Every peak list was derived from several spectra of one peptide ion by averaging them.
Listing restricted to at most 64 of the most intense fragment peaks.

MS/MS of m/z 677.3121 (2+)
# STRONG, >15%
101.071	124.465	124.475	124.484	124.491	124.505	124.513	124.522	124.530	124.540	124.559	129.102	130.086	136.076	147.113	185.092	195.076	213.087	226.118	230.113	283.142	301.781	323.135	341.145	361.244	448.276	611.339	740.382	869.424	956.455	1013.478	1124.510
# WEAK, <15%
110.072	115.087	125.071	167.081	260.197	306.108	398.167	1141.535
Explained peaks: 1013.478 (y9) | 101.071 (imm Q) | 185.092 (a2) | 147.113 (y1) | 213.087 (b2) | 136.076 (imm Y) | 195.076 (b2-H2O) | 448.276 (y4) | 226.118 (int PQ) | 611.339 (y5) | 1124.510 (y10-NH3) | 341.145 (b3) | 283.142 (int PQG) | 956.455 (y8) | 130.086 (y1-NH3) | 129.102 (y1-H2O) | 740.382 (y6) | 323.135 (b3-H2O) | 869.424 (y7) | 361.244 (y3) | 1141.535 (y10) | 260.197 (y2) | 398.167 (b4)
Peptide: DPQGSEEYSTIK (0.99)
Formula: C57H88N14O24
Calculated mass: 1352.6096 Da
Intensity explained: 55%
Backbone bonds with an ion: 10 of 11
Organism: Escherichia coli
Order not shown by the fragments: D1-P2

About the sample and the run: The biological material was derived from Escherichia coli. Peptides were fragmented with HCD.